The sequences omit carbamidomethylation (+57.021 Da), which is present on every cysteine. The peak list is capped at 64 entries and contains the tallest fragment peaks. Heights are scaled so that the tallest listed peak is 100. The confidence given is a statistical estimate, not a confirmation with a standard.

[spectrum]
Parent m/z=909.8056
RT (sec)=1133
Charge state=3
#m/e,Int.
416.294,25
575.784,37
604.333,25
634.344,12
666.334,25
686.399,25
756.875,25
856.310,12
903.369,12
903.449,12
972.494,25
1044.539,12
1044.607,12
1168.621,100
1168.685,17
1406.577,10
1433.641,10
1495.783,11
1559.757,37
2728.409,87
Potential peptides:
  KLRDVGDLFGDDEVPEQKPSNVAAK | uncertain, 60%
Precursor neutral mass: 2726.395 Da
Assigned peaks:
1168.62 y11
1559.76 b14
666.33 b12(2+)
972.49 y18(2+)
634.34 y12(2+)

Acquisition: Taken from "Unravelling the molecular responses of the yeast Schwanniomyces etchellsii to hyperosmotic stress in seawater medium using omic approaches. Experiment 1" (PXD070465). Schwanniomyces etchellsii was grown in freshwater-based (YPD) or seawater-based (SW-YPD) medium and sampled at different growth stages. Proteomes were compared to find molecular features behind its halotolerance. Sample conditions: organism: Schwanniomyces etchellsii; strain: CECT 11406; material: yeast cells. For digestion, trypsin was used. Instrument for these spectra: TripleTOF 6600+.